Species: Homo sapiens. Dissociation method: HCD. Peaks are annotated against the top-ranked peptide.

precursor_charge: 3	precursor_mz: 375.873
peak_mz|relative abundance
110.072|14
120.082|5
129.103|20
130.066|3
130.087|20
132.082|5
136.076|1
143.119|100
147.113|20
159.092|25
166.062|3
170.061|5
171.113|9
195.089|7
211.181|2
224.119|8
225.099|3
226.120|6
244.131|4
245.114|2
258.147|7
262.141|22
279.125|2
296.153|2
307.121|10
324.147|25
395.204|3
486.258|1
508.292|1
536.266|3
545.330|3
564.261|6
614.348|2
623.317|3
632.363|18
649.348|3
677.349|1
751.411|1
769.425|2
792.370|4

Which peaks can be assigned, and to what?
143.119: a2
324.147: int WH
159.092: Imm-W
262.141: y2
129.103: y1-H2O
147.113: y1
130.087: y1-NH3
632.363: y6
110.072: Imm-H
171.113: b2
258.147: int SGL
244.131: y2-H2O
395.204: int HSGL
225.099: int HS
545.330: y5
245.114: y2-NH3
296.153: int WH-CO
769.425: y7
614.348: y6-H2O
751.411: y7-H2O

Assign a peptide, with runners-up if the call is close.
GLWHSGLIDK [99%]

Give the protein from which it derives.
Torsin-1B (TOR1B, O14657), residues 258 to 267.

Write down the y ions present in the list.
y1, y2, y5, y6 and y7.

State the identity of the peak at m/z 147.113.
The ion observed at m/z 147.113 is y1. It represents the last residue (K), charge 1+.